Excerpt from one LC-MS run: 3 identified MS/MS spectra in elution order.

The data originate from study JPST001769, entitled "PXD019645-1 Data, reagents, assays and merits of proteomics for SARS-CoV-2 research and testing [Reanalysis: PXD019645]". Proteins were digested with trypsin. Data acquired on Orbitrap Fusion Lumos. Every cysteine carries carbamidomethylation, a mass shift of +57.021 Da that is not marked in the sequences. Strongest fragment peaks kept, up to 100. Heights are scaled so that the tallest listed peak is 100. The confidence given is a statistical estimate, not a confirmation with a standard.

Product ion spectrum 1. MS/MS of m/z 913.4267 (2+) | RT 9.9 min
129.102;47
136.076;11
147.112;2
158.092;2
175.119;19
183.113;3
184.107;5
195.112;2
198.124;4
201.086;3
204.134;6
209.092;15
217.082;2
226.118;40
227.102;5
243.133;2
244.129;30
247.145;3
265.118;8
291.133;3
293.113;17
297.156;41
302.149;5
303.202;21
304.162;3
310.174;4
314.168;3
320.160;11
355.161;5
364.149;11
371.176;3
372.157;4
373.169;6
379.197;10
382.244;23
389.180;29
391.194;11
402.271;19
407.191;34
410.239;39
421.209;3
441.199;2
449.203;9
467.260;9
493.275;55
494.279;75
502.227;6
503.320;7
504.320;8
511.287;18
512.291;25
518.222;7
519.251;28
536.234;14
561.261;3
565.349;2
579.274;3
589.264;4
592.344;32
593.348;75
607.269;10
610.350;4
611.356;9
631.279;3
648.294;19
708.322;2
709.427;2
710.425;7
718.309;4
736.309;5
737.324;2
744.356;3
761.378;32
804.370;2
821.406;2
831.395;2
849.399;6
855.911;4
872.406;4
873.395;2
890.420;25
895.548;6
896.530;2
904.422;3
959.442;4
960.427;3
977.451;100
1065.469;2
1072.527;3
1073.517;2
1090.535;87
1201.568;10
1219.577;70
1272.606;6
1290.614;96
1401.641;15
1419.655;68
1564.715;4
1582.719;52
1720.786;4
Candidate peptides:
1) DKYEAELSELEQSER (prob. 99%)
Peak assignments:
imm(Y): 136.08
y(1)-NH3: 158.09
y(1): 175.12
int EA: 201.09
int SE: 217.08
b(2)-H2O: 226.12
b(2)-NH3: 227.10
int EL: 243.13
b(2): 244.13
int YE-CO: 265.12
int YE: 293.11
y(2): 304.16
int AEL: 314.17
int YEA: 364.15
a(3): 379.20
b(3)-H2O: 389.18
y(3): 391.19
b(3): 407.19
int KYE: 421.21
y(4)-NH3: 502.23
b(4)-H2O: 518.22
y(4): 519.25
b(4): 536.23
a(5): 579.27
b(5)-H2O: 589.26
b(5): 607.27
y(5): 648.29
a(6): 708.32
b(6)-H2O: 718.31
b(6): 736.31
y(6)-NH3: 744.36
y(6): 761.38
a(7): 821.41
b(7): 849.40
y(14)++: 855.91
y(7)-H2O: 872.41
y(7)-NH3: 873.40
y(7): 890.42
precursor-H2O++: 904.42
y(8)-H2O: 959.44
y(8)-NH3: 960.43
y(8): 977.45
b(9): 1065.47
y(9)-H2O: 1072.53
y(9)-NH3: 1073.52
y(9): 1090.54
y(10)-H2O: 1201.57
y(10): 1219.58
y(11)-H2O: 1272.61
y(11): 1290.61
y(12)-H2O: 1401.64
y(12): 1419.66
y(13)-H2O: 1564.72
y(13): 1582.72

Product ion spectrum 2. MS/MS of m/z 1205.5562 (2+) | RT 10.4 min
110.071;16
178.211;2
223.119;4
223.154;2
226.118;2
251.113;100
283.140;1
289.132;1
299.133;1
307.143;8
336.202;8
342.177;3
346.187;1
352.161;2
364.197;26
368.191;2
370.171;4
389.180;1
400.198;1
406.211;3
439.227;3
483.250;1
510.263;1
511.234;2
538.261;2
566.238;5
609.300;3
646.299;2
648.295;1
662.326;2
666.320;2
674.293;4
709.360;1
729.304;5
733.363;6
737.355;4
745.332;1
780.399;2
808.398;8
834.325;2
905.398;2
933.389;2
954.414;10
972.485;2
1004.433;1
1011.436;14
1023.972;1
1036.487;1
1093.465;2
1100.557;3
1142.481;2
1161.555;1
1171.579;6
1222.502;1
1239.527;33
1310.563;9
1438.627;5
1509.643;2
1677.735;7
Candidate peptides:
1) [+42.0106]-AHIPSGGAPAAGAAPMGPQYCVCK (prob. 99%)
Peak assignments:
imm(H): 110.07
a(2): 223.12
int PQ: 226.12
b(2): 251.11
int GPQ: 283.14
y(2)-H2O: 289.13
int PSGG: 299.13
y(2): 307.14
a(3): 336.20
b(3)-H2O: 346.19
b(3): 364.20
int PAAGA: 368.19
int PSGGA: 370.17
y(3)-NH3: 389.18
y(3): 406.21
int PAAGAA: 439.23
int PMGPQ: 511.23
y(4): 566.24
b(7): 662.33
int PMGPQY: 674.29
y(5): 729.30
b(8): 733.36
y(7): 954.41
b(11): 972.49
y(8): 1011.44
y(21)++: 1023.97
b(13): 1100.56
y(9): 1142.48
b(14): 1171.58
y(10)-NH3: 1222.50
y(10): 1239.53
y(11): 1310.56
y(13): 1438.63
y(14): 1509.64
y(16): 1677.74

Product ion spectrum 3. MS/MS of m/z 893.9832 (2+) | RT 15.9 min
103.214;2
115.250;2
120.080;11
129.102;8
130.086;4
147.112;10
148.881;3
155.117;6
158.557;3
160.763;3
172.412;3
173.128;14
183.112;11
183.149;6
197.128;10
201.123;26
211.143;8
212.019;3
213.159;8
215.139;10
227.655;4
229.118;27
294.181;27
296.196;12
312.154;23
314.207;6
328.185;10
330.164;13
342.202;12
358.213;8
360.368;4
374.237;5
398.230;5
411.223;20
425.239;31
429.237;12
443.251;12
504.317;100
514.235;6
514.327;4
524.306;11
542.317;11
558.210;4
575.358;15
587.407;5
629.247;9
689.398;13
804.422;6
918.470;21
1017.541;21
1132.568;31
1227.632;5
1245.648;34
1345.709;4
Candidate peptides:
1) LDITVLDVNDNAPIFK (prob. 99%)
Peak assignments:
imm(F): 120.08
y(1)-H2O: 129.10
y(1)-NH3: 130.09
y(1): 147.11
int PI-CO: 183.15
int IT-H2O: 197.13
a(2): 201.12
int PI: 211.14
int VL: 213.16
int IT: 215.14
b(2): 229.12
y(2): 294.18
int DIT-H2O: 312.15
a(3): 314.21
int VLD: 328.19
int DIT: 330.16
b(3): 342.20
int PIF: 358.21
b(4)-H2O: 425.24
int DITV: 429.24
b(4): 443.25
y(4): 504.32
a(5): 514.33
b(5)-H2O: 524.31
b(5): 542.32
y(5): 575.36
y(6): 689.40
y(7): 804.42
y(8): 918.47
y(9): 1017.54
y(10): 1132.57
y(11)-H2O: 1227.63
y(11): 1245.65